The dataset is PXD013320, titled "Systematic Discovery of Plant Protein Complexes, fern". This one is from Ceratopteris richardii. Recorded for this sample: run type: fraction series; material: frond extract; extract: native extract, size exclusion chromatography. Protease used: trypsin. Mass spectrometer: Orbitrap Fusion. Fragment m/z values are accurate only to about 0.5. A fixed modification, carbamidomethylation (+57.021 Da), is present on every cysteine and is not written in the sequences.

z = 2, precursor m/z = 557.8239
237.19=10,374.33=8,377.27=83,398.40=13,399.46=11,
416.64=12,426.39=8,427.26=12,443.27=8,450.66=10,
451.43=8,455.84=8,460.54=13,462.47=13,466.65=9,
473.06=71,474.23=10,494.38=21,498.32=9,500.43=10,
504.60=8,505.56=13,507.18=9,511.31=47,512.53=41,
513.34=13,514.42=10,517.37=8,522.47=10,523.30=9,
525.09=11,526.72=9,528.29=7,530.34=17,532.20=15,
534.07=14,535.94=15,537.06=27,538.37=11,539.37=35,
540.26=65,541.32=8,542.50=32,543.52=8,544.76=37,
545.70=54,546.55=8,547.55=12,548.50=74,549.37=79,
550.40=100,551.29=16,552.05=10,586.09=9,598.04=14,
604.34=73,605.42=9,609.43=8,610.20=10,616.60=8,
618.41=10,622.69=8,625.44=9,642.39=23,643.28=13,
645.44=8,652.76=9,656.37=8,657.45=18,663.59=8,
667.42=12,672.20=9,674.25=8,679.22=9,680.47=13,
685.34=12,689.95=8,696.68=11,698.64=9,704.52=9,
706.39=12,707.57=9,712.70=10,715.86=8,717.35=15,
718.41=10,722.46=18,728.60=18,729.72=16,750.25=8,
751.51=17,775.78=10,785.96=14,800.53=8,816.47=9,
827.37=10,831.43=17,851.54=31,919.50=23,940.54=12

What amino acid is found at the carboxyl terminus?
Arginine, symbol R.

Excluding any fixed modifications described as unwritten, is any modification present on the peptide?
No modification to report.

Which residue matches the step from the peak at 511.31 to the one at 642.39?
The residue mass of methionine (M) is 131.04, which matches the gap of 131.08.

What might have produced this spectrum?
GIINIMGQLR
How sure: almost certain, 99%

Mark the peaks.
548.50 [precursor-H2O 2+], 604.34 [y5], 473.06 [y8 2+], 511.31 [b5], 642.39 [b6], 831.43 [y7], 717.35 [y6], 940.54 [b9], 827.37 [b8], 605.42 [y5 13C]

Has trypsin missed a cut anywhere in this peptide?
Count: 0.

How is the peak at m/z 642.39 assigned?
Ion b6 is the peak at m/z 642.39: the first 6 residues (GIINIM), charge 1+.

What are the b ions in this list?
b5, b6, b8 and b9.